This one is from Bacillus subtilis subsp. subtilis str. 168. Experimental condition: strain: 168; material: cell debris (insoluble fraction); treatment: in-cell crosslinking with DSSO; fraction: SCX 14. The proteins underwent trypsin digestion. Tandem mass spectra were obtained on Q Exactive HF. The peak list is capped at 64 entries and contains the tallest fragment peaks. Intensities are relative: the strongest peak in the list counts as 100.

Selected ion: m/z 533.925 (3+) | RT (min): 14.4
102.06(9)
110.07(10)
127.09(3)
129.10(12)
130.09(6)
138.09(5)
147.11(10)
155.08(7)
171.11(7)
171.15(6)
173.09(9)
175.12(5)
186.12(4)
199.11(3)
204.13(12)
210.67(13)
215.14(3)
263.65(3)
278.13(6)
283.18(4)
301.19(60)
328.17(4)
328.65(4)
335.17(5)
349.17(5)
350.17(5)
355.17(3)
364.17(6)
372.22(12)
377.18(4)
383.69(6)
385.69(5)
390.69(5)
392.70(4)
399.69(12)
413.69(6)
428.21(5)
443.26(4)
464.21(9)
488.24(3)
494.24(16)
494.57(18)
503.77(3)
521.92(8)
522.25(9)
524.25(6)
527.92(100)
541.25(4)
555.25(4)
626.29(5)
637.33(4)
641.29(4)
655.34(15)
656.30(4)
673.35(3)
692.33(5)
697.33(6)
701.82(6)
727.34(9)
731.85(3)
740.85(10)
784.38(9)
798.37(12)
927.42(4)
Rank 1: TPGREDAAEETAAPGK (very high)
Modifications: none
Chemical formula: C65H106N20O27
Explained intensity: 70%
Bond coverage: 10 of 15
Source protein: PTS system glucose-specific EIICBA component (ptsG, P20166)
Residues: 419-434
Protein's organism: Bacillus subtilis
Peak identities:
y1: 147.11
y2: 204.13
y3: 301.19
y4: 372.22
y5: 443.26
y7: 673.35
b2: 199.11
b6: 656.30
b6(2+): 328.65
b7: 727.34
b7(2+): 364.17
b8: 798.37
b8(2+): 399.69
b9: 927.42
b9(2+): 464.21
y1-18: 129.10
y1-17: 130.09
y2-18: 186.12
y3-18: 283.18
y6-18(2+): 263.65
y7-18: 655.34
y7-18(2+): 328.17
y8-18: 784.38
y8-18(2+): 392.70
y9-18(2+): 428.21
y14-18(2+): 692.33
y15-18(2+): 740.85
b7-18(2+): 355.17
b8-18(2+): 390.69
b13-18(2+): 641.29
a2: 171.11
parent-18(3+): 527.92
PG-28 internal: 127.09
PG internal: 155.08
TA internal: 173.09
PGRED internal: 555.25
PGREDA internal: 626.29
E immonium: 102.06